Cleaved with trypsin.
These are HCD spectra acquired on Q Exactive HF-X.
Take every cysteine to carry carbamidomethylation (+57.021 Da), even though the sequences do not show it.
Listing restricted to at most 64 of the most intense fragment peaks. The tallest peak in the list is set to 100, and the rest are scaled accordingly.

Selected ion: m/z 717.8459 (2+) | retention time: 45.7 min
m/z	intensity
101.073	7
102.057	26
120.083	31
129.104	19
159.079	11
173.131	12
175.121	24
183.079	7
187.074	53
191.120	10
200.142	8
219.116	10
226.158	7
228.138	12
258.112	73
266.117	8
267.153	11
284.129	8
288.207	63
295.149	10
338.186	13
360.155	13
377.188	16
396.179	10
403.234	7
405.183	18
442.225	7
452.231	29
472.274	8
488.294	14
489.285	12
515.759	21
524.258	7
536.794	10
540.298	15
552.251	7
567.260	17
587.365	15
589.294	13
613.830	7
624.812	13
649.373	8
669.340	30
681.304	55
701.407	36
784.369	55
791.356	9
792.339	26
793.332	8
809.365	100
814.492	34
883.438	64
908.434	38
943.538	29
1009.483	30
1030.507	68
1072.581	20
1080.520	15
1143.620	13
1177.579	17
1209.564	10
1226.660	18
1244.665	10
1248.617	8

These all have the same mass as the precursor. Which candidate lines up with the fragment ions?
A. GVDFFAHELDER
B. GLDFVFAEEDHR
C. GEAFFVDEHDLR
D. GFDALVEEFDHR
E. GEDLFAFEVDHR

The answer is GEAFFVDEHDLR, option C. Counting the matched b and y ions gives 1 for A, 1 for B, 18 for C, 1 for D and 4 for E.

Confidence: very strong
Assigned peaks: 102.057: immonium E; 120.083: immonium F; 159.079: a2; 175.121: y1; 187.074: b2; 191.120: int. AF-CO; 219.116: int. AF; 258.112: b3; 267.153: int. FF-CO; 288.207: y2; 295.149: int. FF; 377.188: a4; 403.234: y3; 405.183: b4; 442.225: y7++; 515.759: y8++; 524.258: a5; 540.298: y4; 552.251: b5; 589.294: y9++; 624.812: y10++; 669.340: y5; 784.369: y6; 883.438: y7; 1030.507: y8; 1177.579: y9; 1248.617: y10
Likely interfering peptide: KPYVVNIEEATVQNDNYR (3+, m/z 718.04): 226.158: b2; 338.186: y2; 452.231: y3; 488.294: b4; 567.260: y4; 587.365: b5; 681.304: y5; 701.407: b6; 809.365: y6; 814.492: b7; 908.434: y7; 943.538: b8; 1009.483: y8; 1072.581: b9; 1080.520: y9; 1143.620: b10; 1209.564: y10; 1244.665: b11